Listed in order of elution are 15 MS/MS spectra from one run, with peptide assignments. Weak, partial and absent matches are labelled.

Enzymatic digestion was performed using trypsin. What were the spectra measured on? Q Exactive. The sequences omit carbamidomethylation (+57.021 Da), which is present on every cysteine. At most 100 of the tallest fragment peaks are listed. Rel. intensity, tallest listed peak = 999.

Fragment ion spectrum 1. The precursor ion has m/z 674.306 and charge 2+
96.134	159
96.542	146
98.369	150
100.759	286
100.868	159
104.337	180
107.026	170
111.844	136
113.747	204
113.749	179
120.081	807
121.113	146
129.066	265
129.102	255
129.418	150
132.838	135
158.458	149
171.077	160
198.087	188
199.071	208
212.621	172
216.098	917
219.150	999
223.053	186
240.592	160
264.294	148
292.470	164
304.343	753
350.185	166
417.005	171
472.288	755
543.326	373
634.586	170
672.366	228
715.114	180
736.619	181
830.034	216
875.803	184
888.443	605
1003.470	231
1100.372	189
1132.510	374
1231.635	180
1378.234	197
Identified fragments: y4 = 543.326, y5 = 672.366, y8 = 1003.470, y9 = 1132.510, b2 = 129.066, b3 = 216.098, y1-H2O = 129.102, b3-H2O = 198.087
Sequence: GASETDDEPLWK
ID confidence: favoured, 80%

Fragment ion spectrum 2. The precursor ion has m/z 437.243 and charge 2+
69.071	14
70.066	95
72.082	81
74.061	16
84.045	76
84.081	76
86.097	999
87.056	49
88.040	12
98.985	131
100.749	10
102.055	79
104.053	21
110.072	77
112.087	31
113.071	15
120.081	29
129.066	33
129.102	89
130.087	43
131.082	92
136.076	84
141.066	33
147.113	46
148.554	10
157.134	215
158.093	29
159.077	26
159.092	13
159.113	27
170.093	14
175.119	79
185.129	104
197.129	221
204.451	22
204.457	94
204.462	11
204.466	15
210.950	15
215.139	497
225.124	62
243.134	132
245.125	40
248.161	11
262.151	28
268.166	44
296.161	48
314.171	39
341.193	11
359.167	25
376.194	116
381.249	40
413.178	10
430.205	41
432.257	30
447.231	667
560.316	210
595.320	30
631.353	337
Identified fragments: y1 = 175.119, y2 = 262.151, y3 = 376.194, y4 = 447.231, y5 = 560.316, y6 = 631.353, b2 = 243.134, b3 = 314.171, y1-NH3 = 158.093, y2-NH3 = 245.125, y3-NH3 = 359.167, y4-NH3 = 430.205, b2-H2O = 225.124, b3-H2O = 296.161, a1 = 102.055, a2 = 215.139, internal-LA-CO = 157.134, internal-LA = 185.129, E-H2O immonium = 84.045, L/I immonium = 86.097, N immonium = 87.056, R-NH3 immonium = 112.087
Sequence: ELAIANSR
ID confidence: probable, 95%
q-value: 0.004
Order taken from the database: E1-L2

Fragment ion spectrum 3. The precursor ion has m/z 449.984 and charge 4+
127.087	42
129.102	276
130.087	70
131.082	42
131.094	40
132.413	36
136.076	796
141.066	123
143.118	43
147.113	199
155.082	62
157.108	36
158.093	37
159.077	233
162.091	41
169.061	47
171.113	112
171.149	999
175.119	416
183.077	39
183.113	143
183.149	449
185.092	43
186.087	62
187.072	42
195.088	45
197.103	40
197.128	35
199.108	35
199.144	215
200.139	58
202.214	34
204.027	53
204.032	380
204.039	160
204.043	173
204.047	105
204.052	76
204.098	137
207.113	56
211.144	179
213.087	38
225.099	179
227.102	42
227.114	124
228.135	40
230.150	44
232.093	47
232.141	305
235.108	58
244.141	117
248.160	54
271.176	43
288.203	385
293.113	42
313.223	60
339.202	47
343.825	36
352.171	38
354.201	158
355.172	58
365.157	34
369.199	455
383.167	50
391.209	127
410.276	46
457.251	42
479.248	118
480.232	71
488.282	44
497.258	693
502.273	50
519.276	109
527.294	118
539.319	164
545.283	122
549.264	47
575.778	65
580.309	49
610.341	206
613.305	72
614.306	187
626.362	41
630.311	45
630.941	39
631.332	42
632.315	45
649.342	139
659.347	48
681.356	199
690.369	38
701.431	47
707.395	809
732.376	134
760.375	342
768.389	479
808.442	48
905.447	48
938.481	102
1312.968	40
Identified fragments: y1 = 175.119, y2 = 232.141, y3 = 369.199, y5 = 610.341, y6 = 707.395, y6++ = 354.201, b2 = 211.144, y1-H2O = 157.108, y1-NH3 = 158.093, y3-NH3 = 352.171, y6-NH3 = 690.369, a2 = 183.149, internal-PQL = 339.202
Sequence: LPM(ox)DQFAATVPQLHGR
ID confidence: uncertain, 45%
Alternative assignments: LPM(ox)DQFAATVPLQHGR [uncertain, 40%]
These differ by one swap of neighbours.
Likely co-fragmented peptide: KLAPEYEEAATK (3+), giving y1 = 147.113, y2 = 248.160, b3 = 313.223, b4 = 410.276, y5 = 519.276, b5 = 539.319

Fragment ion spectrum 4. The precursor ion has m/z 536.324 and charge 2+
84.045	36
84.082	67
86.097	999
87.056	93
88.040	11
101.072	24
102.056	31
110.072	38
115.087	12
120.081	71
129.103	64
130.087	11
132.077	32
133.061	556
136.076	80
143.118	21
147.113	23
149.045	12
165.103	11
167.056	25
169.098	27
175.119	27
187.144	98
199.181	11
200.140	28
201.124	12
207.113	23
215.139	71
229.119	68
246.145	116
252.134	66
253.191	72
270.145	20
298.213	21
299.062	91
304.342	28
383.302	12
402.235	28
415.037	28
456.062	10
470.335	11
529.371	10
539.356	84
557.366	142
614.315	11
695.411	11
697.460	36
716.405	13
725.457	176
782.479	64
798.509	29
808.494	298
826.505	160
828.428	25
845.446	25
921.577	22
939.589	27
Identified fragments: none made
Sequence: no peptide assigned

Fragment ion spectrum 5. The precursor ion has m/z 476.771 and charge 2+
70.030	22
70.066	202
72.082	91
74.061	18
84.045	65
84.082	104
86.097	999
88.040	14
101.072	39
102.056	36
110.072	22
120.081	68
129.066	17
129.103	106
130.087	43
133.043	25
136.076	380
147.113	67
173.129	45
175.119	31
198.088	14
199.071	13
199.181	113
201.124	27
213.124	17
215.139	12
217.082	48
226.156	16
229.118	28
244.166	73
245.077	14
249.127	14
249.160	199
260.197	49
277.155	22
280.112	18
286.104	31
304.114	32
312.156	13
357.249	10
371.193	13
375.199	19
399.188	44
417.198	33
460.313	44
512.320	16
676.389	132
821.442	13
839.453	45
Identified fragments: y1 = 147.113, y2 = 260.197, y4 = 460.313, y6 = 676.389, y7 = 839.453, b2 = 277.155, y1-H2O = 129.103, y1-NH3 = 130.087, y7-H2O = 821.442, a2 = 249.160, internal-SL-CO = 173.129, internal-SE-H2O = 199.071, internal-SL = 201.124, internal-SE = 217.082, internal-SES-H2O = 286.104, internal-SES = 304.114, internal-SESL = 417.198, E-H2O immonium = 84.045, K-NH3 immonium = 84.082, L/I immonium = 86.097, E immonium = 102.056, Y immonium = 136.076
Sequence: LYSESLIK
ID confidence: probable, 85%
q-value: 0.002
Order taken from the database: S3-E4, S5-L6

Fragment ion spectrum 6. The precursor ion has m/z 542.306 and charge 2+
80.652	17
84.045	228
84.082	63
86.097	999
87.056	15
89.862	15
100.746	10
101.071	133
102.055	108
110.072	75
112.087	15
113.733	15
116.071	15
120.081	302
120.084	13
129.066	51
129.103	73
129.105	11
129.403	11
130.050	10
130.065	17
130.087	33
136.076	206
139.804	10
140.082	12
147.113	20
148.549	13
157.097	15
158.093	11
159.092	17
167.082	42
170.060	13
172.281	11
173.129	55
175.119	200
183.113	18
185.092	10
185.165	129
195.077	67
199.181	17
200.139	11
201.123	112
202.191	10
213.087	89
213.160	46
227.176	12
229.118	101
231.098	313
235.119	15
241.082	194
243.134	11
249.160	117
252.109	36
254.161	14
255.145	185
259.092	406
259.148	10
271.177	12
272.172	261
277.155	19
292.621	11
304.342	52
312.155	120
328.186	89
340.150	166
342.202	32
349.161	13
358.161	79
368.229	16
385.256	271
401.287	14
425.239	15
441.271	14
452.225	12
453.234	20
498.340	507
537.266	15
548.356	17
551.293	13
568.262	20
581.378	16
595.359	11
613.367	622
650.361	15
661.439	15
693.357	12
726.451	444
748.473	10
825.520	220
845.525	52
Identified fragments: y1 = 175.119, y5 = 613.367, y6 = 726.451, y7 = 825.520, b2 = 259.092, b3 = 358.161, y1-NH3 = 158.093, y2-NH3 = 271.177, y5-H2O = 595.359, b2-H2O = 241.082, b3-H2O = 340.150, b4-H2O = 453.234, a1 = 102.055, a2 = 231.098, internal-VL-CO = 185.165, internal-EV-CO = 201.123, internal-VL = 213.160, internal-EV = 229.118, internal-LE = 243.134, internal-EVL = 342.202, E-H2O immonium = 84.045, L/I immonium = 86.097, R-NH3 immonium = 112.087
Sequence: EEVLEPVLR
ID confidence: favoured, 65%

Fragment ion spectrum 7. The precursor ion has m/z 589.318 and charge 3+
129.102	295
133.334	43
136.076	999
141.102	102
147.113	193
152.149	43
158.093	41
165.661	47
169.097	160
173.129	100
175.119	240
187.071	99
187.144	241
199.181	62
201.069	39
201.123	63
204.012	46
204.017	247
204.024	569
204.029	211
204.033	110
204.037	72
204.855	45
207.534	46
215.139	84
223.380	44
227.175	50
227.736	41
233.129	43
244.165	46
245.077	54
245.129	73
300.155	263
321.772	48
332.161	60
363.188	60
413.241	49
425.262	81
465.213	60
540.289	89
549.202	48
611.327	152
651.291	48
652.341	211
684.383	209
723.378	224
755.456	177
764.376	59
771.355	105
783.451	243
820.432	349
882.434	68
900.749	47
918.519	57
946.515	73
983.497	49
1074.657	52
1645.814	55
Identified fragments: y1 = 175.119, y5 = 652.341, y6 = 723.378, y7 = 820.432, y8 = 983.497, b5 = 684.383, b6 = 783.451, b7 = 946.515, y1-NH3 = 158.093, a6 = 755.456, a7 = 918.519, internal-YPA = 332.161, Y immonium = 136.076
Sequence: DRWIIVYPAYLNSR
ID confidence: probable, 90%
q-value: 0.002
Order taken from the database: D1-I5, Y10-S13

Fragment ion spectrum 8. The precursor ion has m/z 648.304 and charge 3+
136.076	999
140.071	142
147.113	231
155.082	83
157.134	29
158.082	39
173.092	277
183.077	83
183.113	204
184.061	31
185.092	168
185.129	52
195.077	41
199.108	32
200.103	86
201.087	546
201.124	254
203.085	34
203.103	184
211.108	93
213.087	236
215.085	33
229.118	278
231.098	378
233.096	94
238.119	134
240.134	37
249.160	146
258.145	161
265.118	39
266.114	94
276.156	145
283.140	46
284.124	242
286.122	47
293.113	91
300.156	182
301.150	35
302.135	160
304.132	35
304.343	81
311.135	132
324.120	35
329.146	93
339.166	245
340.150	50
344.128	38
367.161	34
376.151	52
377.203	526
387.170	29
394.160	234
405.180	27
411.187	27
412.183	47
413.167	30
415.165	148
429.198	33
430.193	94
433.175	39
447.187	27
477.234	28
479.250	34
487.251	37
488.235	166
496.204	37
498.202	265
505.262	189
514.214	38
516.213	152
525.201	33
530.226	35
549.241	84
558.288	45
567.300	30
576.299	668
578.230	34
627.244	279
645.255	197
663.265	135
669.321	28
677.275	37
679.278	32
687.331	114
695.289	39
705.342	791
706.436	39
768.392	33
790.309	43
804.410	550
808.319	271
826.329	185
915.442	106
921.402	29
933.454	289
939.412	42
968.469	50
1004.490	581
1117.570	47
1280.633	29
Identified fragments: none made
Sequence: no peptide assigned

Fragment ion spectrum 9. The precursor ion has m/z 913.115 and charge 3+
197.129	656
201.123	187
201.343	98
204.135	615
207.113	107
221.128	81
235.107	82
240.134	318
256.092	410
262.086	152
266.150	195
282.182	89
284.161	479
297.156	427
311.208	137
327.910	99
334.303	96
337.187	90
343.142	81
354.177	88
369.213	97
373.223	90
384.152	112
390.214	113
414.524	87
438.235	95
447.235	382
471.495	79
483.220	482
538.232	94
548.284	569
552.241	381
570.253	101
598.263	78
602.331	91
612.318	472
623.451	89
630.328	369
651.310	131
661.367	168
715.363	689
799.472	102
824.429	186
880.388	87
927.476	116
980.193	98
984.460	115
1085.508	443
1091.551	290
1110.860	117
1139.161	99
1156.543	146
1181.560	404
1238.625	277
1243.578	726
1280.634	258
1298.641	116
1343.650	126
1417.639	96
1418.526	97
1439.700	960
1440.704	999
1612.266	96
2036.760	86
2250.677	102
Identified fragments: none made
Sequence: none found

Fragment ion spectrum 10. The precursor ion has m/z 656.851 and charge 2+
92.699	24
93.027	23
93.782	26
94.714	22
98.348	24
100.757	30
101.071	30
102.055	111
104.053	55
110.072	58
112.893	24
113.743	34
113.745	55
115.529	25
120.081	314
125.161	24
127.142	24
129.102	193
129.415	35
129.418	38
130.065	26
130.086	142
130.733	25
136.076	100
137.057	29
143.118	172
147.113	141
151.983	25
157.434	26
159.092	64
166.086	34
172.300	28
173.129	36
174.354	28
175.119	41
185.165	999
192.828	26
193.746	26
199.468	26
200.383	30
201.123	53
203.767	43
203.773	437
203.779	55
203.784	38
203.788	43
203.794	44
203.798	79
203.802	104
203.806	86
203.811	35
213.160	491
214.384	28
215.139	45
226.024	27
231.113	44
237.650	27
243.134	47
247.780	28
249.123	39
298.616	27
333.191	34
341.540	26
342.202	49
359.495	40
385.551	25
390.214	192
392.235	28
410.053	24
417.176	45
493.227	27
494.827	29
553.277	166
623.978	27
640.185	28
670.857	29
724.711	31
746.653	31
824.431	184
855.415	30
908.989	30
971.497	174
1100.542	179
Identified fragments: none made
Sequence: no confident match

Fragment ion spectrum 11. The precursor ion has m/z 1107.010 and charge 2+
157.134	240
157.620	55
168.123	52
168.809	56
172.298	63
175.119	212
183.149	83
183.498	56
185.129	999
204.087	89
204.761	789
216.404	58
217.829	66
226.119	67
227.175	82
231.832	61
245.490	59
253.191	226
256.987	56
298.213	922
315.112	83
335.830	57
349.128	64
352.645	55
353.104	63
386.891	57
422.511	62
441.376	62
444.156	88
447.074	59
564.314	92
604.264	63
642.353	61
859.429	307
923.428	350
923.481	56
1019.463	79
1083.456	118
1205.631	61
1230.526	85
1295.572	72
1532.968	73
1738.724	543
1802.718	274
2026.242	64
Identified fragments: none made
Sequence: no peptide assigned

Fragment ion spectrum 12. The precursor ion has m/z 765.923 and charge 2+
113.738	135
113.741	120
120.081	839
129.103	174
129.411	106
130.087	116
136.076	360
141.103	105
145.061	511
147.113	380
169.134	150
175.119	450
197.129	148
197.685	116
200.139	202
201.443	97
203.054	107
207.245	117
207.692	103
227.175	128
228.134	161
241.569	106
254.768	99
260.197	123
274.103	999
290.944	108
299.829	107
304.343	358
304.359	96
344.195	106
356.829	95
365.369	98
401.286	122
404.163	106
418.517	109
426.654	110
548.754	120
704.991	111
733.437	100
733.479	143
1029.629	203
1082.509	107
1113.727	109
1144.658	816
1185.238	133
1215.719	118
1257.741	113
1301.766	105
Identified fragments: y1 = 175.119, y3 = 401.286, y9 = 1029.629, y10 = 1144.658, y11 = 1257.741, b2 = 145.061, b3 = 274.103
Sequence: SGEIDSSELLVLLR
ID confidence: probable, 90%
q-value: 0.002
Order taken from the database: S1-G2, S6-V11

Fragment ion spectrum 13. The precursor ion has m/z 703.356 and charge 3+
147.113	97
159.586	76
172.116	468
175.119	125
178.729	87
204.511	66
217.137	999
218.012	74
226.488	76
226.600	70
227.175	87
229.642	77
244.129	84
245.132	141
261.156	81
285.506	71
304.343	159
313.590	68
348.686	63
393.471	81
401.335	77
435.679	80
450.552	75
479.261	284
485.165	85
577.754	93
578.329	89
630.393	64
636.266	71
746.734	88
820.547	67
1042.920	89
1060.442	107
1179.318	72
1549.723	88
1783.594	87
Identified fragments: y1 = 147.113, y2 = 261.156, y4 = 479.261, y5 = 578.329, b2 = 245.132, y2-NH3 = 244.129, a2 = 217.137
Sequence: MLNEDEMRDAVLLVFANK
ID confidence: probable, 90%
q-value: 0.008
Order taken from the database: M1-L2, N3-L13, F15-A16

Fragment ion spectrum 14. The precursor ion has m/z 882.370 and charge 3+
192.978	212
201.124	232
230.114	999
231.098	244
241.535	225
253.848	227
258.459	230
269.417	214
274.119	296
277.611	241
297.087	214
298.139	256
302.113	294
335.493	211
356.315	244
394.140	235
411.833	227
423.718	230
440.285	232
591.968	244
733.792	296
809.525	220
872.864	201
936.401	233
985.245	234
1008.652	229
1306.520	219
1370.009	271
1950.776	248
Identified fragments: none made
Sequence: not identified

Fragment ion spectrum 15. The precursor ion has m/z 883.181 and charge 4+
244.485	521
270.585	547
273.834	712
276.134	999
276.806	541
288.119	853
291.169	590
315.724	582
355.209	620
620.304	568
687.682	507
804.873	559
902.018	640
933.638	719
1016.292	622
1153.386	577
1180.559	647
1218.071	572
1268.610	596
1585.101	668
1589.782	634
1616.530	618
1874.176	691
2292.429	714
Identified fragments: none made
Sequence: unassigned